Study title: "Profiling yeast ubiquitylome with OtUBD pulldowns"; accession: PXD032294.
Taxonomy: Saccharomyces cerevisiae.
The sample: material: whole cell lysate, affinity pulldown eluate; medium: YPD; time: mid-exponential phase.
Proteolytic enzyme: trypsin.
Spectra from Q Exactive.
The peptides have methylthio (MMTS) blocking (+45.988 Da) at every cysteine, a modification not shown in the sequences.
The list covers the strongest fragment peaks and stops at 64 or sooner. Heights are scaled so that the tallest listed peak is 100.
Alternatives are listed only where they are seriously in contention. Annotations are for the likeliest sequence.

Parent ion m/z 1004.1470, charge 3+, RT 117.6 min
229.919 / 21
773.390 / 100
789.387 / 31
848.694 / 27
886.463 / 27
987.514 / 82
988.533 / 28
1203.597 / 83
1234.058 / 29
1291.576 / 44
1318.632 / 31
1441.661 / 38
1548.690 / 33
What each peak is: b7 773.390, b14++ 789.387, y7 886.463, y8 987.514, y10 1203.597, y11 1318.632, y25++ 1441.661, y13 1548.690
Top hit: KSTLDEVFGRETVDDDSETLNQLQDR (prob. 90%)
Modifications: none | Chemical formula: C124H200N36O51 | Theoretical neutral mass: 3009.4163 Da | Precursor error: +0.9 ppm | Explained intensity: 74% | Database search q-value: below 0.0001 | Protein: Uncharacterized protein YHR097C (YHR097C, P38809)